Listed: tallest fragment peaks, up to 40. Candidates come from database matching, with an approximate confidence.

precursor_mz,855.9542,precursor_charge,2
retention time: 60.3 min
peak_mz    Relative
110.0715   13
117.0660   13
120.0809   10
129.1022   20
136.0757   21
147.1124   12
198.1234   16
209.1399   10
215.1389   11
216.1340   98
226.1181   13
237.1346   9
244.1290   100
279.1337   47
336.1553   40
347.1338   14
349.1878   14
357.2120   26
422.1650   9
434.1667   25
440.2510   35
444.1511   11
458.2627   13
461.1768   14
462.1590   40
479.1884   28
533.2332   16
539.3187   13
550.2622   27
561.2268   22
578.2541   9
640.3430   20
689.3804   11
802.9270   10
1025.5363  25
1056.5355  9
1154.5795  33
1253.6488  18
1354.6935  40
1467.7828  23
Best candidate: (cam)-SVITVEGNTLHEVQK (prob. 0.65)
Interpreted peaks: y1 at 147.1124 | y5 at 640.3430 | y9 at 1025.5363 | y10 at 1154.5795 | y11 at 1253.6488 | y12 at 1354.6935 | y13 at 1467.7828 | b2 at 244.1290 | b3 at 357.2120 | b4 at 458.2627 | y1-18 at 129.1022 | b2-18 at 226.1181 | b4-18 at 440.2510 | b5-18 at 539.3187 | a1 at 117.0660 | a2 at 216.1340 | internal-IT at 215.1389 | immonium H at 110.0715

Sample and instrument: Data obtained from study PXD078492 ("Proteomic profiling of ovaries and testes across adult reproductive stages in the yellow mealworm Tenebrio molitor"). Taxon: Tenebrio molitor. The digesting enzyme was trypsin. The measurements used Q Exactive HF as the mass spectrometer and HCD for fragmentation.